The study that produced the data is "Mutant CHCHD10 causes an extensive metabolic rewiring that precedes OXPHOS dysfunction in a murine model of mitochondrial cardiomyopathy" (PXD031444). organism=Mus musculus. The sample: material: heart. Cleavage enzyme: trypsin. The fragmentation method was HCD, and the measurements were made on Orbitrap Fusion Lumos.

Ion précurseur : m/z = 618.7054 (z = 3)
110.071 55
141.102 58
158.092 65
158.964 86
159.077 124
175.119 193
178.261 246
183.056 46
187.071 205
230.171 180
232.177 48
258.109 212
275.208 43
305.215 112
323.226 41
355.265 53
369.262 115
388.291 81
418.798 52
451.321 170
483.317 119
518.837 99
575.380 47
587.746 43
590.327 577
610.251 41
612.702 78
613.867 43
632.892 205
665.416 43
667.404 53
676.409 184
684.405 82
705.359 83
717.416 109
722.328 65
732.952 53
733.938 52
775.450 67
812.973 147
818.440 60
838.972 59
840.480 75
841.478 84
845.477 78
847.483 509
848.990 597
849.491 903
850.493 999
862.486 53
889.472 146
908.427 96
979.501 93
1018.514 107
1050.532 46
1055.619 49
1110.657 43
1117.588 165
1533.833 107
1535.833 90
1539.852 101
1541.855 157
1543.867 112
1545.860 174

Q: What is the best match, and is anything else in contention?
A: {"[TMTpro]-K[TMTpro]VEALDSLQSR": "99%"}

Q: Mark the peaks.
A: 158.092 y1-NH3 | 175.119 y1 | 305.215 intact tag | 369.262 b1^2+ | 418.798 b2^2+ | 483.317 b3^2+ | 518.837 b4^2+ | 575.380 b5^2+ | 590.327 y5 | 612.702 p-H2O^3+ | 632.892 b6^2+ | 667.404 b7-H2O^2+ | 676.409 b7^2+ | 705.359 y6 | 732.952 b8^2+ | 818.440 y7 | 889.472 y8 | 1018.514 y9 | 1117.588 y10